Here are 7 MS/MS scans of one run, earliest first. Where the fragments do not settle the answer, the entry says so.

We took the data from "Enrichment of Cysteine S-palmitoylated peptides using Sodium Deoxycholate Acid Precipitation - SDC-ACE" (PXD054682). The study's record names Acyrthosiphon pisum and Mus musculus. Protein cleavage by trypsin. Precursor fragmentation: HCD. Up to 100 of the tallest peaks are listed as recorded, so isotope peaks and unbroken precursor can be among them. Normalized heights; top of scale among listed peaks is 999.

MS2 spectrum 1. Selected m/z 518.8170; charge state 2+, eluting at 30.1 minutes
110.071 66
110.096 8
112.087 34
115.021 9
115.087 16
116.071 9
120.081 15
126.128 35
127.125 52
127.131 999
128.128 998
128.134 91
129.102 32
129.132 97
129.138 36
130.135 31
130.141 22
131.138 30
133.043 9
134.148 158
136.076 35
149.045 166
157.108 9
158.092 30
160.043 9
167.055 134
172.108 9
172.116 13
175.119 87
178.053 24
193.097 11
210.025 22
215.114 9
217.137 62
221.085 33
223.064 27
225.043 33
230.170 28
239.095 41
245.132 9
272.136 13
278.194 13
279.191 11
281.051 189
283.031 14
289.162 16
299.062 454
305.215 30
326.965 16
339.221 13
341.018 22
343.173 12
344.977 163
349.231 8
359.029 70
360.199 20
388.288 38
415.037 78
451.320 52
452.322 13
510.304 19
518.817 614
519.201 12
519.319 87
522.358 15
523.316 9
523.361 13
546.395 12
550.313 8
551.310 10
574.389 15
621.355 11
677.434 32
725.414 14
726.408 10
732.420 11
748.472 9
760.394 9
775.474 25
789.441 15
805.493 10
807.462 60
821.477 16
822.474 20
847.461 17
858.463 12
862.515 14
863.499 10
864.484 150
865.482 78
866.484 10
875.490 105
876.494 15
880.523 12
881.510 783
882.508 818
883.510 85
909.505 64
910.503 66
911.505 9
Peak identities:
112.087 immonium R-17
126.128 reporter
127.125 reporter
127.131 reporter
128.128 reporter
128.134 reporter
129.132 reporter
129.138 reporter
130.135 reporter
130.141 reporter
131.138 reporter
134.148 reporter
157.108 y(1)-18
158.092 y(1)-17
175.119 y(1)
215.114 y(2)-17
217.137 a(2)
245.132 b(2)
272.136 y(3)-17
289.162 y(3)
305.215 intact tag
343.173 y(4)-17
360.199 y(4)
510.304 p-17^2
518.817 p^2
519.319 p^2 M+1
677.434 b(3)
748.472 b(4)
775.474 y(5)-17
805.493 b(5)
862.515 b(6)
Assignment: MLK[TMTpro]AGGR (prob. 50%)

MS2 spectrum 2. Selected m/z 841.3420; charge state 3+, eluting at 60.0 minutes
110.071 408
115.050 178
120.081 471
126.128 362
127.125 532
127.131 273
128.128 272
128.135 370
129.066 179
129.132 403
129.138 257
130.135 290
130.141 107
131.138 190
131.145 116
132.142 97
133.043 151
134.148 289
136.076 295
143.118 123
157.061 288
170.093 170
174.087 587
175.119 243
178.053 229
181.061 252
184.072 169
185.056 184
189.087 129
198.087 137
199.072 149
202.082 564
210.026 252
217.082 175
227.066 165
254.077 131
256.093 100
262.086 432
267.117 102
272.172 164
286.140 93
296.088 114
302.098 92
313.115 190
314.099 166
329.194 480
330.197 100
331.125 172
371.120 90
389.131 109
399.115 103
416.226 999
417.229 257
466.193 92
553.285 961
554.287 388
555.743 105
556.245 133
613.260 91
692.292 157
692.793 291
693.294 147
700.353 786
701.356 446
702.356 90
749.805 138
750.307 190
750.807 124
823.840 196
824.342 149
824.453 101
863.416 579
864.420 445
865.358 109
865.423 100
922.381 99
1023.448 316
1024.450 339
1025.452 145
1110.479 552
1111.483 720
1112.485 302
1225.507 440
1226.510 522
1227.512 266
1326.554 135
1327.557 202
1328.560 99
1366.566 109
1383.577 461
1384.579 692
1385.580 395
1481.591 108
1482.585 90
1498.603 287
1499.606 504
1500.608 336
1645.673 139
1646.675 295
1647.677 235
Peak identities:
110.071 immonium H
120.081 immonium F
126.128 reporter
127.125 reporter
127.131 reporter
128.128 reporter
128.135 reporter
129.132 reporter
129.138 reporter
130.135 reporter
130.141 reporter
131.138 reporter
131.145 reporter
132.142 reporter
133.043 immonium C(cam)
134.148 reporter
136.076 immonium Y
174.087 a(2)
175.119 y(1)
184.072 b(2)-18
185.056 b(2)-17
189.087 internal SE-28
199.072 internal SE-18
202.082 b(2)
217.082 internal SE
262.086 internal NM[Oxidation]
272.172 y(2)
286.140 internal DGL
302.098 internal EDG
313.115 b(3)-18
314.099 b(3)-17
329.194 y(3)
330.197 y(3) M+1
331.125 b(3)
389.131 internal SEDG
416.226 y(4)
417.229 y(4) M+1
553.285 y(5)
554.287 y(5) M+1
555.743 y(9)^2
556.245 y(9)^2 M+1
613.260 y(10)^2
692.292 y(12)^2
700.353 y(6)
701.356 y(6) M+1
702.356 y(6) M+2
749.805 y(13)^2
750.307 y(13)^2 M+1
750.807 y(13)^2 M+2
863.416 y(7)
864.420 y(7) M+1
865.423 y(7) M+2
1023.448 y(8)
1024.450 y(8) M+1
1025.452 y(8) M+2
1110.479 y(9)
1111.483 y(9) M+1
1112.485 y(9) M+2
1225.507 y(10)
1226.510 y(10) M+1
1227.512 y(10) M+2
1326.554 y(11)
1327.557 y(11) M+1
1328.560 y(11) M+2
1383.577 y(12)
1384.579 y(12) M+1
1385.580 y(12) M+2
1498.603 y(13)
1499.606 y(13) M+1
1500.608 y(13) M+2
1645.673 y(14)
Assignment: NSEDGLNM[Oxidation]FDGTDSC[Carbamidomethyl]YFHSGPR (prob. 99%)
Mods: oxidation on M8 and carbamidomethylation on C15
Stretches of unproven order: N1-S2, D4-M8

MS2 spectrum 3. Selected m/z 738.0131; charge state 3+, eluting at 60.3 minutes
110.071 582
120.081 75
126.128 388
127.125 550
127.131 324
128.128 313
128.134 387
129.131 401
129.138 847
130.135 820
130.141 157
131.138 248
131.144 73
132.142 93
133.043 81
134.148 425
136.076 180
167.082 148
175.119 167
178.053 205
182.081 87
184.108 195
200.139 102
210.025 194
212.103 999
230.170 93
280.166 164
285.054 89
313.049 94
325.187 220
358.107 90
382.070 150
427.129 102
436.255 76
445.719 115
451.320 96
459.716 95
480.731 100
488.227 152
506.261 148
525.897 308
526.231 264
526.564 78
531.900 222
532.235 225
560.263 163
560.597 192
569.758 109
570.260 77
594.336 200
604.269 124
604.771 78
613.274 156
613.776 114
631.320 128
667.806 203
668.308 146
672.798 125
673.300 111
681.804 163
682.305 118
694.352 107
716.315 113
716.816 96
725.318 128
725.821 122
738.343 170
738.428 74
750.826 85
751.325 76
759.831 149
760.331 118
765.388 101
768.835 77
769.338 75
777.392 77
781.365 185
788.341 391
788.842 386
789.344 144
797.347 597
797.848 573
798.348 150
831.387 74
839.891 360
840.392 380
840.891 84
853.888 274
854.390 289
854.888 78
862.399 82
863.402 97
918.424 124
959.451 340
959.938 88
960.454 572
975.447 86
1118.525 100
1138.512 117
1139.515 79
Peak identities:
110.071 immonium H
126.128 reporter
127.125 reporter
127.131 reporter
128.128 reporter
128.134 reporter
129.131 reporter
129.138 reporter
130.135 reporter
130.141 reporter
131.138 reporter
131.144 reporter
132.142 reporter
133.043 immonium C(cam)
134.148 reporter
136.076 immonium Y
182.081 y(1)
325.187 internal IPN
436.255 b(1)
459.716 b(6)^2
488.227 b(7)^2
506.261 y(4)
569.758 b(8)^2
570.260 b(8)^2 M+1
604.269 b(9)-18^2
604.771 b(9)-18^2 M+1
613.274 b(9)^2
613.776 b(9)^2 M+1
672.798 b(10)-18^2
673.300 b(10)-18^2 M+1
681.804 b(10)^2
682.305 b(10)^2 M+1
716.315 b(11)-18^2
716.816 b(11)-18^2 M+1
725.318 b(11)^2
725.821 b(11)^2 M+1
759.831 b(12)-18^2
760.331 b(12)-18^2 M+1
768.835 b(12)^2
769.338 b(12)^2 M+1
781.365 b(5)
788.341 b(13)-18^2
788.842 b(13)-18^2 M+1
789.344 b(13)-18^2 M+2
797.347 b(13)^2
797.848 b(13)^2 M+1
798.348 b(13)^2 M+2
853.888 b(14)^2
854.390 b(14)^2 M+1
854.888 b(14)^2 M+2
918.424 b(6)
975.447 b(7)
1138.512 b(8)
1139.515 b(8) M+1
Assignment: [TMTpro]-MAC[Carbamidomethyl]GGHGYSHSSGIPNIY (prob. 99%)
Mods: a TMTpro tag on the N-terminus and carbamidomethylation on C3
Stretches of unproven order: A2-G5, P15-I17

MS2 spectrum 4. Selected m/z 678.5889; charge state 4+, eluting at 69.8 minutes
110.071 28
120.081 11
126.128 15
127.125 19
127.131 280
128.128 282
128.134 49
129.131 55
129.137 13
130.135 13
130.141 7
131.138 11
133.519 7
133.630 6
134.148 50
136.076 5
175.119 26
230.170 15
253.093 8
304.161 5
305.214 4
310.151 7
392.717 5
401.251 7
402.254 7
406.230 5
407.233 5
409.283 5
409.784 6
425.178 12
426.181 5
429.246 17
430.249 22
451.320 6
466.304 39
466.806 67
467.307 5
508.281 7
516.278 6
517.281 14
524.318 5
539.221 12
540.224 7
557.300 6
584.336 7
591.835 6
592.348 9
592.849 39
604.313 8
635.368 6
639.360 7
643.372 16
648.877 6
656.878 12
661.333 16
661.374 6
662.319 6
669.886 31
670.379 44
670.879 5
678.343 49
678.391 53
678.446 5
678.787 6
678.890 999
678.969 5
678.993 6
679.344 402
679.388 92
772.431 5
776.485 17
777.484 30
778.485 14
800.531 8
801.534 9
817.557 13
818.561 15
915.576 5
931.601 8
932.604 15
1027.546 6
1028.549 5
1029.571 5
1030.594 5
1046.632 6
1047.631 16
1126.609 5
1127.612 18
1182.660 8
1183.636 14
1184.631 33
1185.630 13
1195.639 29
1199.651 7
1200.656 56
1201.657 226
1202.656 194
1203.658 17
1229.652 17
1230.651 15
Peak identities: nothing assigned
Assignment: no peptide assigned

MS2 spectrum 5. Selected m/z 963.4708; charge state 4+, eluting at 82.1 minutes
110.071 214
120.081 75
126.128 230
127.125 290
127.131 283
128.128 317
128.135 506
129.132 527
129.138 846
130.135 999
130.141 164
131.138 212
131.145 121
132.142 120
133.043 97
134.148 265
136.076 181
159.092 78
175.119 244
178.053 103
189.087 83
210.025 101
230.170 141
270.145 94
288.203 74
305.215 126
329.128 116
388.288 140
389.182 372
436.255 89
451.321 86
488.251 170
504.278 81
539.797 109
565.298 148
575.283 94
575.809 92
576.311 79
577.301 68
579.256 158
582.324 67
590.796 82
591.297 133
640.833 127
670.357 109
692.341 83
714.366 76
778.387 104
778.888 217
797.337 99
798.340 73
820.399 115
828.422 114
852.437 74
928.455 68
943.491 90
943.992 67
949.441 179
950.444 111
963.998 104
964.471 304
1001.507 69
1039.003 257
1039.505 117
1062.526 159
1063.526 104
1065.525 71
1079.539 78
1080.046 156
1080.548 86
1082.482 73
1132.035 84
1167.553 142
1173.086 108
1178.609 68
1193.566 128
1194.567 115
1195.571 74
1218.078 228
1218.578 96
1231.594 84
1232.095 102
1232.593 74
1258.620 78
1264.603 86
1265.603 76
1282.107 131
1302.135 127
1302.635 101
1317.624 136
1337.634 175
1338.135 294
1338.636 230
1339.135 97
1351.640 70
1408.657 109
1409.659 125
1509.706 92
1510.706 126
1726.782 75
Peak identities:
126.128 reporter
127.125 reporter
127.131 reporter
128.128 reporter
128.135 reporter
129.132 reporter
129.138 reporter
130.135 reporter
130.141 reporter
131.138 reporter
131.145 reporter
132.142 reporter
133.043 immonium C(cam)
134.148 reporter
136.076 immonium Y
159.092 immonium W
175.119 y(1)
305.215 intact tag
797.337 y(7)
798.340 y(7) M+1
1065.525 b(6)
1082.482 y(9)
1178.609 b(7)
1193.566 y(18)-18^2
1258.620 b(8)-17
Assignment: MEK[TMTpro]DEQIPDGMC[Carbamidomethyl]IDAEGK[TMTpro]LWVAC[Carbamidomethyl]YNGGR (prob. 85%)
Mods: a TMTpro tag on K3, carbamidomethylation on C12, a TMTpro tag on K18 and carbamidomethylation on C23
Taxon: Mus musculus
Stretches of unproven order: M1-Q6, P8-L19, W20-V21, A22-G27

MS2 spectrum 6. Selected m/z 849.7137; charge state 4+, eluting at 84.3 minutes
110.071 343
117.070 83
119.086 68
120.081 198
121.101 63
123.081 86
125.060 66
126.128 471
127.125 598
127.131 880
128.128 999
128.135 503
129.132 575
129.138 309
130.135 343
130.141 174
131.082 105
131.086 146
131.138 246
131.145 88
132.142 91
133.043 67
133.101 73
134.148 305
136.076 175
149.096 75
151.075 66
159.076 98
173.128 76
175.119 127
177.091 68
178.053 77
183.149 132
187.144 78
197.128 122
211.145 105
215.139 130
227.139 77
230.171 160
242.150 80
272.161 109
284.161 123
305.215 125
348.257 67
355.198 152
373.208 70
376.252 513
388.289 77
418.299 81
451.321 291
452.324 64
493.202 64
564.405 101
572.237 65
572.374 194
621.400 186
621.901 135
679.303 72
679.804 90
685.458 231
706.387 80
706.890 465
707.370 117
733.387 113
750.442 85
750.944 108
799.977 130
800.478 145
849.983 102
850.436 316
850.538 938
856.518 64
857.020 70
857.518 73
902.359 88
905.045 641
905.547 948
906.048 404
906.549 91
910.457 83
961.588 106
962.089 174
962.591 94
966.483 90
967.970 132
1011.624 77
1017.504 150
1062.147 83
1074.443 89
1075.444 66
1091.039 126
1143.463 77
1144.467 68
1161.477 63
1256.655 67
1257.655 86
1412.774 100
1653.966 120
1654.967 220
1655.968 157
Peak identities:
110.071 immonium H
120.081 immonium F
126.128 reporter
127.125 reporter
127.131 reporter
128.128 reporter
128.135 reporter
129.132 reporter
129.138 reporter
130.135 reporter
130.141 reporter
131.138 reporter
131.145 reporter
132.142 reporter
133.043 immonium C(cam)
134.148 reporter
272.161 internal ASL
305.215 intact tag
373.208 internal TASL
451.321 y(1)
452.324 y(1) M+1
493.202 b(9)-18^2
564.405 y(2)
572.237 b(11)-18^2
621.400 y(8)^2
621.901 y(8)^2 M+1
679.303 b(13)-18^2
679.804 b(13)-18^2 M+1
750.442 y(10)^2
750.944 y(10)^2 M+1
799.977 y(11)^2
800.478 y(11)^2 M+1
856.518 y(12)^2
857.020 y(12)^2 M+1
857.518 y(12)^2 M+2
902.359 b(8)
905.045 y(13)^2
905.547 y(13)^2 M+1
906.048 y(13)^2 M+2
906.549 y(13)^2 M+3
961.588 y(14)^2
962.089 y(14)^2 M+1
962.591 y(14)^2 M+2
1074.443 b(10)
1075.444 b(10) M+1
1143.463 b(11)-18
1144.467 b(11)-18 M+1
1161.477 b(11)
Assignment: NFHGQC[Carbamidomethyl]SATASLTVLPLVEEPPREVVLK[TMTpro] (prob. 90%)
Mods: carbamidomethylation on C6 and a TMTpro tag on K28
Taxon: Mus musculus
Stretches of unproven order: N1-A8, T9-A10, L12-V14, P21-V26

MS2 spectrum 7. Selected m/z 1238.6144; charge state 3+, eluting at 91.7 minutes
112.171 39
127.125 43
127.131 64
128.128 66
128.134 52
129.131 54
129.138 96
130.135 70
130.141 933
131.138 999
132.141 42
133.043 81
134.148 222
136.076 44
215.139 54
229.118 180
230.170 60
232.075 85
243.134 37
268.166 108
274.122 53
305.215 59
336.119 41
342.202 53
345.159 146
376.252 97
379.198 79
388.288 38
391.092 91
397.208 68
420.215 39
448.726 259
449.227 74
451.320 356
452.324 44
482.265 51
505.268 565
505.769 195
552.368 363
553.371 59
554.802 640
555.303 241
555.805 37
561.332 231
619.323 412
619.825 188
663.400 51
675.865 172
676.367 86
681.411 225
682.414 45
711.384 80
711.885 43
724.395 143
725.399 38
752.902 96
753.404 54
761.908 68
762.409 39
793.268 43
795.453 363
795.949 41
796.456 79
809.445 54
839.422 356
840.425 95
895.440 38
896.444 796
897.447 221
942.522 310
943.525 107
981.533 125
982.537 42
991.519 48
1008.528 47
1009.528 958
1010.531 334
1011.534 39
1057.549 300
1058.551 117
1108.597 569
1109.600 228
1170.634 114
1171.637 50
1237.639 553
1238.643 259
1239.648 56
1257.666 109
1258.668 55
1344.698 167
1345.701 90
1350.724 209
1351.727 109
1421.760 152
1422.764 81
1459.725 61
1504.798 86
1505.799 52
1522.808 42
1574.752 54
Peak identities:
127.125 reporter
127.131 reporter
128.128 reporter
128.134 reporter
129.131 reporter
129.138 reporter
130.135 reporter
130.141 reporter
131.138 reporter
132.141 reporter
133.043 immonium C(cam)
134.148 reporter
136.076 immonium Y
215.139 internal TI
229.118 internal VE
232.075 internal C[Carbamidomethyl]A
243.134 internal EL
274.122 internal IC[Carbamidomethyl]
305.215 intact tag
336.119 internal YDG
342.202 internal LVE
345.159 internal IC[Carbamidomethyl]A
376.252 b(1)
391.092 internal C[Carbamidomethyl]N[Deamidated]D
451.320 y(1)
452.324 y(1) M+1
552.368 y(2)
553.371 y(2) M+1
561.332 b(3)
663.400 y(3)-18
681.411 y(3)
682.414 y(3) M+1
724.395 b(4)
725.399 b(4) M+1
795.453 y(4)
796.456 y(4) M+1
839.422 b(5)
840.425 b(5) M+1
896.444 b(6)
897.447 b(6) M+1
942.522 y(5)
943.525 y(5) M+1
981.533 a(7)
982.537 a(7) M+1
991.519 b(7)-18
1009.528 b(7)
1010.531 b(7) M+1
1011.534 b(7) M+2
1057.549 y(6)
1058.551 y(6) M+1
1108.597 b(8)
1109.600 b(8) M+1
1170.634 y(7)
1171.637 y(7) M+1
1257.666 y(8)
1258.668 y(8) M+1
1344.698 y(9)
1345.701 y(9) M+1
1350.724 b(10)
1351.727 b(10) M+1
1421.760 b(11)
1422.764 b(11) M+1
1459.725 y(10)
1504.798 b(12)-18
1505.799 b(12)-18 M+1
1522.808 b(12)
1574.752 y(11)
Assignment: [TMTpro]-AGQYDGLVELATIC[Carbamidomethyl]ALC[Carbamidomethyl]N[Deamidated]DSSLDFNETK[TMTpro] (prob. 90%)
Mods: a TMTpro tag on the N-terminus, carbamidomethylation on C14, carbamidomethylation on C17, deamidation on N18 and a TMTpro tag on K28
Taxon: Mus musculus
Stretches of unproven order: G2-Q3, E9-L10, I13-C17